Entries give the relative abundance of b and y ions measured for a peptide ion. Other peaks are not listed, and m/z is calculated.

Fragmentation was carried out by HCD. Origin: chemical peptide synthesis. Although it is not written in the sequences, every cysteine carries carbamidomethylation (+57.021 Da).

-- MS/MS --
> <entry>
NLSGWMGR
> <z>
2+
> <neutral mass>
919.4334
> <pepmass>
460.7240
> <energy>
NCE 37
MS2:
175.119(314) y1
228.134(121) b2
232.140(98) y2
363.181(150) y3
549.260(82) y4
606.282(349) y5
693.314(1000) y6
806.398(19) y7

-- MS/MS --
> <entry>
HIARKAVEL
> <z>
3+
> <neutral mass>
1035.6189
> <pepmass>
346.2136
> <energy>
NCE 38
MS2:
132.102(1000) y1
239.648(344) b4^2
251.150(698) b2
303.695(258) b5^2
322.187(81) b3
339.214(327) b6^2
358.227(97) y6^2
388.748(37) b7^2
478.288(241) b4
606.383(237) b5
677.421(231) b6
786.483(24) y7

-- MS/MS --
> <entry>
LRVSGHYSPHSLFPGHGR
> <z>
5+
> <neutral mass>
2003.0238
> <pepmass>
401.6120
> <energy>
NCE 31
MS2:
175.119(329) y1
185.103(416) y3^2
232.140(590) y2
262.140(565) y5^2
270.192(85) b2
325.690(284) b6^2
335.675(224) y6^2
336.510(38) y9^3
368.861(80) y10^3
369.199(415) y3
378.865(169) b10^3
397.872(48) y11^3
407.222(132) b7^2
407.876(354) b11^3
426.221(475) y4
435.733(64) y8^2
445.570(126) b12^3
450.738(498) b8^2
452.227(62) y12^3
494.593(37) b13^3
499.264(241) b9^2
504.262(94) y9^2
513.314(374) b5
523.274(1000) y5
552.789(69) y10^2
567.794(141) b10^2
611.310(184) b11^2
650.373(221) b6
667.852(39) b12^2
783.426(43) y7
870.458(59) y8
900.469(73) b8

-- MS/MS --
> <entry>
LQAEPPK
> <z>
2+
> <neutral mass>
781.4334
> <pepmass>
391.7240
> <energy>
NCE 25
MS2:
147.113(86) y1
242.150(475) b2
244.166(76) y2
313.187(68) b3
335.182(109) y6^2
341.218(925) y3
442.230(61) b4
470.261(71) y4
541.298(1000) y5
669.357(296) y6

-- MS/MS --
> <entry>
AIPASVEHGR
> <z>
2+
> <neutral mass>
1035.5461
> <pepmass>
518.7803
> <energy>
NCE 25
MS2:
175.119(4) y1
185.128(35) b2
232.140(3) y2
282.181(4) b3
342.675(10) y6^2
353.218(3) b4
369.199(8) y3
378.193(4) y7^2
426.720(1000) y8^2
440.250(2) b5
483.262(6) y9^2
498.242(14) y4
597.310(7) y5
684.342(31) y6
755.379(18) y7
852.432(115) y8

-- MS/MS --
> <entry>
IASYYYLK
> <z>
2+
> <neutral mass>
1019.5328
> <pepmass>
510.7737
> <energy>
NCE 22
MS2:
147.113(24) y1
185.128(437) b2
260.197(19) y2
272.160(37) b3
418.713(17) y6^2
423.260(13) y3
454.232(12) y7^2
586.324(63) y4
749.387(80) y5
761.350(9) b6
836.419(1000) y6
874.435(5) b7
907.456(400) y7

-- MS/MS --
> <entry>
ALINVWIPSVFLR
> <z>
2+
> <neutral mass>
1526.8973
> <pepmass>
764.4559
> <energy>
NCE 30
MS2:
175.119(81) y1
185.128(168) b2
298.213(80) b3
412.255(108) b4
435.271(23) y3
511.324(99) b5
697.403(32) b6
718.425(766) y6
831.509(329) y7
1017.588(1000) y8
1116.656(196) y9
1230.699(240) y10
1343.783(24) y11

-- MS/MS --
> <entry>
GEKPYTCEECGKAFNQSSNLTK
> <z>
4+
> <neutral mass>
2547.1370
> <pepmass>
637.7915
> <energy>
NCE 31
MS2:
147.113(602) y1
187.071(208) b2
248.160(749) y2
315.166(132) b3
361.245(199) y3
475.287(190) y4
562.320(511) y5
647.841(217) y12^2
649.352(1000) y6
676.330(449) b6
727.856(786) y13^2
755.819(178) b13^2
777.410(382) y7
792.378(375) y14^2
836.361(325) b7
856.899(159) y15^2
891.453(302) y8
936.914(178) y16^2
965.403(159) b8
1038.521(343) y9
1094.446(166) b9
1094.457(166) b19^2
1109.559(178) y10

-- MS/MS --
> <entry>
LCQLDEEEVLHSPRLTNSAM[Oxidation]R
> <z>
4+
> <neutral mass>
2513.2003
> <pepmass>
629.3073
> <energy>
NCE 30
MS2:
175.119(134) y1
274.122(838) b2
402.181(310) b3
429.219(178) y11^3
466.914(63) y12^3
515.265(89) b4
531.280(173) y9^2
542.951(88) y14^3
574.796(390) y10^2
585.965(116) y15^3
628.979(661) y16^3
643.325(689) y11^2
667.322(857) y17^3
699.867(520) y12^2
705.016(1000) y18^3
747.702(607) y19^3
749.401(358) y13^2
801.046(416) y20^3
808.398(189) y7
813.923(308) y14^2
878.444(267) y15^2
942.965(125) y16^2
1000.479(432) y17^2
1057.021(166) y18^2

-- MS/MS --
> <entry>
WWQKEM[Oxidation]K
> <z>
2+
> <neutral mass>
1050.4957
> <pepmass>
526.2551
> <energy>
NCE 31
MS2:
147.113(1000) y1
294.148(161) y2
373.166(129) b2
423.191(54) y3
433.215(130) y6^2
453.202(87) b6^2
551.286(111) y4
679.344(273) y5
758.362(78) b5
865.424(250) y6
905.397(126) b6

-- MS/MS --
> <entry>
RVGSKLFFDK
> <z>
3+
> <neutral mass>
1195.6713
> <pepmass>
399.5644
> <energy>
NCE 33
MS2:
147.113(593) y1
262.140(743) y2
313.198(188) b3
321.208(261) b6^2
394.742(47) b7^2
400.230(608) b4
409.208(549) y3
528.325(1000) b5
556.277(684) y4
641.409(138) b6
669.361(203) y5

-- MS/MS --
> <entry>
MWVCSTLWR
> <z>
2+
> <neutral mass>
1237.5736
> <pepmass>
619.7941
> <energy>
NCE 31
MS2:
175.119(130) y1
318.127(552) b2
361.198(70) y2
411.700(13) y6^2
417.195(68) b3
461.234(11) y7^2
474.282(33) y3
554.274(20) y8^2
575.330(53) y4
662.362(222) y5
822.393(755) y6
921.461(1000) y7
1107.540(120) y8

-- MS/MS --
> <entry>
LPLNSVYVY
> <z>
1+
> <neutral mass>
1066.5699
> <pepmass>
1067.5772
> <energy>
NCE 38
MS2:
182.081(25) y1
211.144(1000) b2
281.150(23) y2
324.228(176) b3
438.271(226) b4
525.303(203) b5
624.372(43) b6
787.435(13) b7

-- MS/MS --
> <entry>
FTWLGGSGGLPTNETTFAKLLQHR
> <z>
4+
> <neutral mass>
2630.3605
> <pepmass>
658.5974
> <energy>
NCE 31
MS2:
175.119(70) y1
249.123(52) b2
435.203(41) b3
440.236(42) y3
520.283(27) y13^3
548.287(32) b4
552.634(583) y14^3
557.330(18) y9^2
607.854(50) y10^2
609.336(16) y16^3
666.405(61) y5
672.375(53) y11^2
729.397(201) y12^2
779.920(154) y13^2
794.500(30) y6
828.447(1000) y14^2
863.405(121) b9
865.537(37) y7
942.010(37) y17^2
976.489(27) b10